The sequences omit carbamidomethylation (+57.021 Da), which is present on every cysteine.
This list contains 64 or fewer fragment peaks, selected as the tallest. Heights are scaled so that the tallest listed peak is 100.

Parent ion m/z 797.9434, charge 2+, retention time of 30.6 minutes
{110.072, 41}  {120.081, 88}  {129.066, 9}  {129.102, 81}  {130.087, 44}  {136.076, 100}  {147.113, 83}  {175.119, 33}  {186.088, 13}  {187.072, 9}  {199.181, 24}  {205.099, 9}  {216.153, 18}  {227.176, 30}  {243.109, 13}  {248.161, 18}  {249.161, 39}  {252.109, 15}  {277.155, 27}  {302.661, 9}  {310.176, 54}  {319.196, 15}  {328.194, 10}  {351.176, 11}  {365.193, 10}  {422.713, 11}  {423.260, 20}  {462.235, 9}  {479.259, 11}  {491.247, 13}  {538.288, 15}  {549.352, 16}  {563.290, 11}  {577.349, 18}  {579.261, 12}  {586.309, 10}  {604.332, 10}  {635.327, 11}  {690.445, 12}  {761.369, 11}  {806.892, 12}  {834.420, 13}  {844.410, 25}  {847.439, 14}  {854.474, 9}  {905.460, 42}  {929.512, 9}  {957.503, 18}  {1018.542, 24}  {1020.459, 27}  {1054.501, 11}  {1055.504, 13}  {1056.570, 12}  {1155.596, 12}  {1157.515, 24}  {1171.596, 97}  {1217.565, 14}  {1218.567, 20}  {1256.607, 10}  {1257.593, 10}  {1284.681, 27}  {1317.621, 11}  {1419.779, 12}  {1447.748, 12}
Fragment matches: 147.113 is y1, 248.161 is y2, 319.196 is y3, 491.247 is y5, 604.332 is y6, 834.420 is y8, 905.460 is y9, 1018.542 is y10, 1155.596 is y11, 635.327 is y12 2+, 227.176 is b2, 577.349 is b5, 129.102 is y1-H2O, 130.087 is y1-NH3, 423.260 is b4-NH3, 199.181 is a2, 549.352 is a5, 351.176 is int(VNH), 365.193 is int(NHI), 110.072 is imm. H
ID: ILVNHIATELGDATK
Assignment confidence: confident, 99%
Alternatives: n/a
Calculated mass: 1593.8726 Da
Error: -0.2 ppm
Bonds covered: 11 of 14
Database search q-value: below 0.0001
Protein: FERM domain containing protein 5 (EmuJ_001038100, A0A068YDM4)
Residues: 68-82
Measured neutral mass: 1593.872 Da
Stretches of unproven order: T8-E9, G11-D12
Likely co-fragmented peptide: TSEERLQIVDLYK (2+, m/z 797.43): 310.176 is y2, 538.288 is y4, 957.503 is b8, 1056.570 is b9, 1171.596 is b10, 1284.681 is b11, 1447.748 is b12

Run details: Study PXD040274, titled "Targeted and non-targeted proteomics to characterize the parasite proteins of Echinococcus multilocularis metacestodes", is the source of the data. The sample was obtained from Echinococcus multilocularis. Experimental condition: material: metacestode vesicle tissue; method: nanoLC C18, Q Exactive, data-dependent label-free. The protease used was trypsin. Method used for fragmentation: HCD.